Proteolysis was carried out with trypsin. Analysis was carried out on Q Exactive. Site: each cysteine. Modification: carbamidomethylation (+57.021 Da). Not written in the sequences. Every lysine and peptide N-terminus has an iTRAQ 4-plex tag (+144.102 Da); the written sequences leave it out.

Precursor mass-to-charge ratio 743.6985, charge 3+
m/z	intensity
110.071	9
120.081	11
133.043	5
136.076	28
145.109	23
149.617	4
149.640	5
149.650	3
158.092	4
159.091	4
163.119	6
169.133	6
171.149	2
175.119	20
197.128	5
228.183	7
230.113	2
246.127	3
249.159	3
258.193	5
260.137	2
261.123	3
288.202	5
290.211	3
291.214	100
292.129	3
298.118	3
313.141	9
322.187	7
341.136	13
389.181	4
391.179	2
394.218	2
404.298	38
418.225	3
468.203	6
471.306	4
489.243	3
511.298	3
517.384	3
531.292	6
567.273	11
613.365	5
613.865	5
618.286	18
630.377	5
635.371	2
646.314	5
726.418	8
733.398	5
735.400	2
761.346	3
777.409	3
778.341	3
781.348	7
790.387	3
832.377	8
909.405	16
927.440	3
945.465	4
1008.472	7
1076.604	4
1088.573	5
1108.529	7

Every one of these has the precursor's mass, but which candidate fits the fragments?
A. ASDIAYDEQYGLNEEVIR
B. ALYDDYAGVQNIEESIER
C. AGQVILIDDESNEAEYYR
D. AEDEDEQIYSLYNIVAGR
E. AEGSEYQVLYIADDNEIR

Answer: E, AEGSEYQVLYIADDNEIR.

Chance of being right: 99%
Annotated peaks:
136.076,immonium Y
145.109,cleaved tag
158.092,y1-NH3
175.119,y1
288.202,y2
489.243,b4
531.292,y4
618.286,b5
646.314,y5
761.346,y6
781.348,b6
832.377,y7
909.405,b7
927.440,y8-H2O
945.465,y8
1008.472,b8
1108.529,y9